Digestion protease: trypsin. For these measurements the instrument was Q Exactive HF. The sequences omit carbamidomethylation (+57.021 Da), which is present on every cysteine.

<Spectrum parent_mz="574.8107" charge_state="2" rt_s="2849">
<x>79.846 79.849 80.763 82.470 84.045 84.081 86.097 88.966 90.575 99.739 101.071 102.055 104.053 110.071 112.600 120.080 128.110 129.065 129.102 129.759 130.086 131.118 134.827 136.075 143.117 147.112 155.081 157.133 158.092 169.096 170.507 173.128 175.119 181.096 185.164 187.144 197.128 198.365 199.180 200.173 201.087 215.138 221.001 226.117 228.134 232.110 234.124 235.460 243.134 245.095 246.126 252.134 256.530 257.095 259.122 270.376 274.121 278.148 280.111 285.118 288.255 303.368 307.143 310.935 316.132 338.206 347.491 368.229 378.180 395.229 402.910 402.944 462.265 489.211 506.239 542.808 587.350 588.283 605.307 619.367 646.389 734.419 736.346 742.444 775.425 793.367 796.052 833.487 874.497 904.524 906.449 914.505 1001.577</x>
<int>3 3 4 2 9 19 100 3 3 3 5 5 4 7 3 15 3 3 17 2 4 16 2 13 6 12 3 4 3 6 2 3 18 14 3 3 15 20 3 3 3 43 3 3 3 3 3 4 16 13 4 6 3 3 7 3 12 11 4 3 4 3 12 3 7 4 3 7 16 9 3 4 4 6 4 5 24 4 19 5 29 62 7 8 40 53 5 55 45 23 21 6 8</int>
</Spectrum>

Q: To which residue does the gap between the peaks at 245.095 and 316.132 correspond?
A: The spacing of 71.037 matches alanine (A), whose residue mass is 71.037.

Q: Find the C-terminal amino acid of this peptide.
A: R, arginine.

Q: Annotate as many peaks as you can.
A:
- 175.119: y1
- 587.350: y5
- 734.419: y6
- 833.487: y7
- 904.524: y8
- 1001.577: y9
- 245.095: b2
- 316.132: b3
- 158.092: y1-NH3
- 368.229: y3-NH3
- 181.096: b2-CH4SO
- 252.134: b3-CH4SO
- 542.808: p-CH4SO^2
- 86.097: imm. L/I
- 104.053: imm. M
- 120.080: imm. F

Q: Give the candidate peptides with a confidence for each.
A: M(ox)PAVFTTPLR
How sure: 99%
Could also be: none in contention
Likely interfering peptide: ELLGMVQACK (2+), giving y1 147.112, b2 243.134, y2 307.143, y3 378.180, y4 506.239, y5 605.307, y6 736.346, y7 793.367, y8 906.449